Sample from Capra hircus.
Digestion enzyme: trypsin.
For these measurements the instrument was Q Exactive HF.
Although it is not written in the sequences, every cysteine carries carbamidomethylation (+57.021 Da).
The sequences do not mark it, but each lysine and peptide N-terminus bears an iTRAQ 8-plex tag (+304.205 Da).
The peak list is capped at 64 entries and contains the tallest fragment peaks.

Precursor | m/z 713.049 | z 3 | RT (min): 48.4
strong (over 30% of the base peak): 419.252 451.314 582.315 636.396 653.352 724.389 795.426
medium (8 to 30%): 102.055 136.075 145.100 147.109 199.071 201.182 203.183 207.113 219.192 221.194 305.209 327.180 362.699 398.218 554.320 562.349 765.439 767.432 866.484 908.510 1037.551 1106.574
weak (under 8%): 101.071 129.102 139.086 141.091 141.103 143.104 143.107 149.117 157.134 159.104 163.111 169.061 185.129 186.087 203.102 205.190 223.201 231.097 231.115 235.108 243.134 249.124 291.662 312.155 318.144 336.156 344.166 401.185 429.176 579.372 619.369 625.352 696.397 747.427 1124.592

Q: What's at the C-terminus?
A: K, lysine.

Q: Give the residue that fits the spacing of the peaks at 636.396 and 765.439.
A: It works out to 129.043, which fits glutamate (E) (residue mass 129.043).

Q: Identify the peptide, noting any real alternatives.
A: NYAAALESFTEGQK 99%

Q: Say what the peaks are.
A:
- immonium Q, 101.071
- immonium E, 102.055
- immonium Y, 136.075
- int. AL-CO, 157.134
- int. AL, 185.129
- int. GQ, 186.087
- int. TE-CO, 203.102
- int. YA-CO, 207.113
- int. TE, 231.097
- int. YA, 235.108
- int. LE, 243.134
- int. FT, 249.124
- whole tag, 305.209
- int. SFT-H2O, 318.144
- int. SFT, 336.156
- b1, 419.252
- y1, 451.314
- a2, 554.320
- y2-NH3, 562.349
- y2, 579.372
- b2, 582.315
- y3-NH3, 619.369
- a3, 625.352
- y3, 636.396
- b3, 653.352
- a4, 696.397
- b4, 724.389
- y4-H2O, 747.427
- y4, 765.439
- a5, 767.432
- b5, 795.426
- y5, 866.484
- b6, 908.510
- b7, 1037.551
- b8-H2O, 1106.574
- b8, 1124.592

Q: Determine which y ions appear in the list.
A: y1, y2, y3, y4 and y5.

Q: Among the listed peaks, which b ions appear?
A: b1, b2, b3, b4, b5, b6, b7 and b8.